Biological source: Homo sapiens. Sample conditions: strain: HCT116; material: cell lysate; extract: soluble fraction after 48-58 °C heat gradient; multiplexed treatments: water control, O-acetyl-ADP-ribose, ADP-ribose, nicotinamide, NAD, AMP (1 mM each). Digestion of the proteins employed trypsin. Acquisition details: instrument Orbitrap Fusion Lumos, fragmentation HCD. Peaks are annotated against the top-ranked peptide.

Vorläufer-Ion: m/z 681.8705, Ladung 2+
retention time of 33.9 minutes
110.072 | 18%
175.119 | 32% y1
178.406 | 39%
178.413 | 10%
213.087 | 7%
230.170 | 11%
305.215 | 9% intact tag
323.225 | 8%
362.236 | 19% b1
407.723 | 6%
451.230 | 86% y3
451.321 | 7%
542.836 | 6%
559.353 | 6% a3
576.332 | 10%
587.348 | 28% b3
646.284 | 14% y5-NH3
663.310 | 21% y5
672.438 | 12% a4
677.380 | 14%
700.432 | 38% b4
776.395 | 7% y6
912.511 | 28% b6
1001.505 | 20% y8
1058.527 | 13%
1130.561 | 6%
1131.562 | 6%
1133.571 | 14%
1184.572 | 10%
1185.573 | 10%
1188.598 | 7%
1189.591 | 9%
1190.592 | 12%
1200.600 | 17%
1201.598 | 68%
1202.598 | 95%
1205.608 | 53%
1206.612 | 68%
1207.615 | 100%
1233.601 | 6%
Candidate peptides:
- [TMTpro]-GPQLPDFER (prob. 99%)
Modifications: a TMTpro tag on the N-terminus
Formula: C55[13C]7H96N14[15N]2O18
Theoretical neutral mass: 1361.7264 Da
Intensity explained: 34%
Cleavages seen: 5 of 8
Protein match: Probable E3 ubiquitin-protein ligase HERC1 (HERC1, Q15751)
Residues: 59-67
Species: Homo sapiens
Stretches of unproven order: P2-Q3, P5-D6, F7-E8